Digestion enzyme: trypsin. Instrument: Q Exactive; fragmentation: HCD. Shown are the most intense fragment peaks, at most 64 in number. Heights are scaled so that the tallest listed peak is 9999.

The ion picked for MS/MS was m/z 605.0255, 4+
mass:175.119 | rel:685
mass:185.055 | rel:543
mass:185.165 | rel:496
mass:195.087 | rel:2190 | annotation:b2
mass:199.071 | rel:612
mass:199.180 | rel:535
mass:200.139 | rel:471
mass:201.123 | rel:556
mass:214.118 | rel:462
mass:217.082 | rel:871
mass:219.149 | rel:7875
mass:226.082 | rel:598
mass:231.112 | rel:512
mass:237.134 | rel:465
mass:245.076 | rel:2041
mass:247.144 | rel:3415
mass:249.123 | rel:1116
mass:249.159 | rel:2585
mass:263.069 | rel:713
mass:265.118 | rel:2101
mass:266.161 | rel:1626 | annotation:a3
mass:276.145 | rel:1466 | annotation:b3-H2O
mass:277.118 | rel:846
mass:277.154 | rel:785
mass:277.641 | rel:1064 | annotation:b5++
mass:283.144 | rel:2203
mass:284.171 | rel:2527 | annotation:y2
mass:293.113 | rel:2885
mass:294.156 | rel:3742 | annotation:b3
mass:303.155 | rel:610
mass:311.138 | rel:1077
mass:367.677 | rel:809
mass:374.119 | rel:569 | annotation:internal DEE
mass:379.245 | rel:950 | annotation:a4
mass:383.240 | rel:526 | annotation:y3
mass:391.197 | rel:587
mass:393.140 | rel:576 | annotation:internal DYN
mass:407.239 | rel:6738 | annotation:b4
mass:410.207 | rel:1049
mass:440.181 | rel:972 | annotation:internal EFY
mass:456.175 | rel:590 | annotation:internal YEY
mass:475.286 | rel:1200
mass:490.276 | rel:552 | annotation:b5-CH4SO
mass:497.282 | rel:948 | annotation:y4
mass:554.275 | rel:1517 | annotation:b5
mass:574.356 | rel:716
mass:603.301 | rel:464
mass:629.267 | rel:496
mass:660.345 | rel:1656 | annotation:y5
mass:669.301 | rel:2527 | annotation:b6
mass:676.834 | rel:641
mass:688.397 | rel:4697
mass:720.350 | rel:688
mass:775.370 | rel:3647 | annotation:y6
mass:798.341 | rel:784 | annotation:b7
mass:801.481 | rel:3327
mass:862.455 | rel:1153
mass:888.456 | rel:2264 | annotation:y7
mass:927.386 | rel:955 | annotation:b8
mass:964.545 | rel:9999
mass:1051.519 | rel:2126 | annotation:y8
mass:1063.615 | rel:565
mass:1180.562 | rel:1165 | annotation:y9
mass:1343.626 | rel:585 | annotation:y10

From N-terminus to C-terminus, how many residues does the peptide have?
Number of residues: 19.

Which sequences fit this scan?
{"HGVIM(+15.99)DEEFYEYIDYNVHK": 0.99}
Likely also present: FVYINVNTLK (2+), giving b2 247.14, b3 410.21, y4 475.29, y5 574.36, y6 688.40, y7 801.48, y8 964.55, y9 1063.62